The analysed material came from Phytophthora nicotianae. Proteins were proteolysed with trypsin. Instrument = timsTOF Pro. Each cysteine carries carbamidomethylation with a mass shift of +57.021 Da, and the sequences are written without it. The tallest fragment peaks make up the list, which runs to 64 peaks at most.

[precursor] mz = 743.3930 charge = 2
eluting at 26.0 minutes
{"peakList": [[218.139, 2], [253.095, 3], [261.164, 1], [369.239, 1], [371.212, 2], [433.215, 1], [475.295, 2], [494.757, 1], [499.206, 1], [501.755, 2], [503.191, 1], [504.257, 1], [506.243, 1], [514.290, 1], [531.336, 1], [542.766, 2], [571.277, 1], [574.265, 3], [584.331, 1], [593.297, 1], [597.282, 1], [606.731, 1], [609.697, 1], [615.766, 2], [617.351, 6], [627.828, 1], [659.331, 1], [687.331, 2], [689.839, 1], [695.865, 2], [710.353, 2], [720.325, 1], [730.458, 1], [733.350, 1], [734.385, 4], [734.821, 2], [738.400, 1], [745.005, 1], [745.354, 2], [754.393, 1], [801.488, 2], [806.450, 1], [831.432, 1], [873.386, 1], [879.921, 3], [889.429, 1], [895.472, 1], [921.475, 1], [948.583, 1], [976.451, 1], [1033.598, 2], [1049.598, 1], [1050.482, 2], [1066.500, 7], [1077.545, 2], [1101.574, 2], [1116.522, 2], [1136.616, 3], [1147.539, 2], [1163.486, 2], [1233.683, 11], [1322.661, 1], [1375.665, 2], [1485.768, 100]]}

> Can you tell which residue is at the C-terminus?
Lysine, symbol K.

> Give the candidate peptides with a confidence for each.
DHPSTFALSQLAAK (99%)

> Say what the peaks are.
b2 at 253.095, b10^2 at 542.766, y6 at 617.351, y7 at 730.458, p-H2O^2 at 734.385, y8 at 801.488, y10 at 1049.598, b10-H2O at 1066.500, y11 at 1136.616, y12 at 1233.683, b13-NH3 at 1322.661, p at 1485.768

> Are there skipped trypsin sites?
It has none.

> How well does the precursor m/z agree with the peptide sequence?
m/z (calc) = 743.3884; error = +6.1 ppm.

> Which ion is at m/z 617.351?
The identity of the m/z 617.351 peak is y6: the last 6 residues (SQLAAK), charge 1+.